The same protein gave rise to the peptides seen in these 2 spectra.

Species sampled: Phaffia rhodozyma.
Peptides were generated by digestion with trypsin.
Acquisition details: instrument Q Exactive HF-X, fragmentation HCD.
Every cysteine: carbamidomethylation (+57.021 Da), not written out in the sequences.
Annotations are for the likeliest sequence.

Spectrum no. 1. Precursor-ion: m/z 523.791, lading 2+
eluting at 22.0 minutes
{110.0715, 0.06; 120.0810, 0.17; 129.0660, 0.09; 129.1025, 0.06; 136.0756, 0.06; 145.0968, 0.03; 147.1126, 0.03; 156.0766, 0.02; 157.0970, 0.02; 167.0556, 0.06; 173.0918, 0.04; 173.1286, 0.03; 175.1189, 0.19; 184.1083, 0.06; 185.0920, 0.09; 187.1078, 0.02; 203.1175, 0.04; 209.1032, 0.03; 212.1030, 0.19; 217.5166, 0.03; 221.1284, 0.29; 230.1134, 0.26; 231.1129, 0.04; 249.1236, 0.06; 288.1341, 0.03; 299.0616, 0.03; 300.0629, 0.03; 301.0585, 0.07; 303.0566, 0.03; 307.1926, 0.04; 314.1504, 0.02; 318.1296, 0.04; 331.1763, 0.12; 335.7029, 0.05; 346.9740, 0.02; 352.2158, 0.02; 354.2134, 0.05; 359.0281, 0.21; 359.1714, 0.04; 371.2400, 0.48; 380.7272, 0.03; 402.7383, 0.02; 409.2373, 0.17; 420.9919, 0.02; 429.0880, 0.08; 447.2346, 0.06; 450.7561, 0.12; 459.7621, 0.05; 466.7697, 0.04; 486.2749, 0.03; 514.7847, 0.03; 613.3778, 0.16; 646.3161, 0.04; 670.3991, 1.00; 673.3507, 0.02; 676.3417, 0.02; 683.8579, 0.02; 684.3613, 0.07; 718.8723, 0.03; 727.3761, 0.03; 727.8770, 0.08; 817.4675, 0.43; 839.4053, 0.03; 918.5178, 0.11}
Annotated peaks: y1 +R (175.12) | y3 +PV (371.24) | y4 +K(+114.04) (613.38) | y4++ (307.19) | y5 +G (670.40) | y5++ (335.70) | y6 +F (817.47) | y6++ (409.24) | y7 +T (918.52) | y7++ (459.76) | b2 +GA (129.07) | b3 +T (230.11) | b6 +FGK(+114.04) (676.34) | y3-NH3 (354.21) | y7-H2O++ (450.76) | y8-H2O++ (486.27) | b3-H2O (212.10) | b4-H2O (359.17) | precursor-H2O++ (514.78) | int(AT-CO) (145.10) | int(AT) (173.09) | int(TF-CO) (221.13) | int(TF-H2O) (231.11) | int(TF) (249.12) | int(FGK(+114.04)) (447.23) | imm F (120.08)
Putative IDs:
  GATFGK(+114.04)PVR, 99%

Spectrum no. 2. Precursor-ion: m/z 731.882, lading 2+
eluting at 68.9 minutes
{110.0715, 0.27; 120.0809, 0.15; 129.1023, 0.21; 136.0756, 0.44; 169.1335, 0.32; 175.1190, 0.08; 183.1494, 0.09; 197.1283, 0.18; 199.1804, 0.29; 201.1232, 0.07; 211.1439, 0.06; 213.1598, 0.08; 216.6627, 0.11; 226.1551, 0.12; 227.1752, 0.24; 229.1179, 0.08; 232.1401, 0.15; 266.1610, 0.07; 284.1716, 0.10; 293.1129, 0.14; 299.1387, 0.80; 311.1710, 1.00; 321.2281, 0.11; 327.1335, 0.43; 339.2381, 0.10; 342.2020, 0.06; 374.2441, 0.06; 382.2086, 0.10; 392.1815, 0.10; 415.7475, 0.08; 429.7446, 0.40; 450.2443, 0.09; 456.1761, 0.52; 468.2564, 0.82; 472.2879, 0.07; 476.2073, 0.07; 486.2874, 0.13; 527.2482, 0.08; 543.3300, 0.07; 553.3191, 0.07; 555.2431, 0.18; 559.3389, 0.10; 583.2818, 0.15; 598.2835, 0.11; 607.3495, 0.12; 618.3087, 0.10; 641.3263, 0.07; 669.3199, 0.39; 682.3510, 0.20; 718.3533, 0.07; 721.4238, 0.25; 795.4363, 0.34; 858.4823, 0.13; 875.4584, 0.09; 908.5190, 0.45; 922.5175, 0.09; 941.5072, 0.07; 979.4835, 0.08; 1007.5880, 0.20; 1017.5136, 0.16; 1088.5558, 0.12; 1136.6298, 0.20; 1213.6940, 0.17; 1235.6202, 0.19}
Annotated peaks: y2 +HK (284.17) | y4 +PS (468.26) | y5 +D (583.28) | y6 +V (682.35) | y7 +L (795.44) | y8 +I (908.52) | y9 +V (1007.59) | y10 +E (1136.63) | b2 +YY (327.13) | b3 +E (456.18) | b4 +V (555.24) | y1-H2O (129.10) | y2-H2O (266.16) | y4-H2O (450.24) | a2 (299.14) | a4 (527.25) | int(IL-CO) (199.18) | int(EV-CO) (201.12) | int(VI) (213.16) | int(IL) (227.18) | int(EV) (229.12) | int(YE) (293.11) | int(EVI) (342.20) | int(YEV) (392.18) | imm H (110.07) | imm Y (136.08)
Putative IDs:
  YYEVILVDPSHK, 99%

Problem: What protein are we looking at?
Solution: Ribosomal protein L15 (A0A0F7SEZ5).

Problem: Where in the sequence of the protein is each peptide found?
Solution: GATFGKPVR (78-86), YYEVILVDPSHK (129-140).

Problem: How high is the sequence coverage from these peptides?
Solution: 21 of 201 residues, which is 10%.